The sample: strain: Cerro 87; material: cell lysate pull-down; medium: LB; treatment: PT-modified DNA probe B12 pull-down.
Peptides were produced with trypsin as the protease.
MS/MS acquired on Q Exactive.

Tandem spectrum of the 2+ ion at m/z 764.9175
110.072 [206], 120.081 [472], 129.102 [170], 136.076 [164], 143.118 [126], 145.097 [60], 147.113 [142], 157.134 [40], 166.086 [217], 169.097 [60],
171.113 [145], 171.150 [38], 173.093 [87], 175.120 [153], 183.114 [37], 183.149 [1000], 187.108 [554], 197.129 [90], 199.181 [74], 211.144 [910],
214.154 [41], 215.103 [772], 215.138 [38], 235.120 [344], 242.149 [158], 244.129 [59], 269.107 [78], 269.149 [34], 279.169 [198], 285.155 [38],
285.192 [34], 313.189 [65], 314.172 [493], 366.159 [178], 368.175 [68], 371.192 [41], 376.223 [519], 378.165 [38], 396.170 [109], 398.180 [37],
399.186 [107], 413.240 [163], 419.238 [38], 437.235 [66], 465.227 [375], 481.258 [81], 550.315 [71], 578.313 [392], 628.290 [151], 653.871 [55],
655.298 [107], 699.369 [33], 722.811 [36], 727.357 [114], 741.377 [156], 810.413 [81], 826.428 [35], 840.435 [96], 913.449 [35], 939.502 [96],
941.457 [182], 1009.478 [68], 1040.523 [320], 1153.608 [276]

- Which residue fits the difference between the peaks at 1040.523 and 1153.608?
  They sit 113.085 apart, and that matches leucine or isoleucine (L/I) (residue mass 113.084).

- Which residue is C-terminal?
  Phenylalanine [F].

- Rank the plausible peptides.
  DVVVYPHMVIPLF (confidence 99%)

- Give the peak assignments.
  internal IP-CO (183.15), internal IP (211.14), b2 (215.10), a2 (187.11), y3 (376.22), b3 (314.17), immonium F (120.08), internal PHMVI (578.31), internal PHMV (465.23), internal PH (235.12), b9 (1040.52), b10 (1153.61), y1 (166.09), immonium H (110.07), y2 (279.17), b8 (941.46), internal PHM (366.16), immonium Y (136.08), b4 (413.24), b7 (810.41), internal HMVI (481.26), internal HM (269.11), internal HMV (368.18), internal YPH (398.18)

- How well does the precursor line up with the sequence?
  The error is +2.9 ppm, given a calculated m/z of 764.9153.

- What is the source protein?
  Lon protease (lon, A0A2T9Q8D3), residues 18 to 30 (other genes whose proteins hold it: 1).

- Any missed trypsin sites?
  None present.

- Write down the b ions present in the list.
  b2, b3, b4, b7, b8, b9 and b10.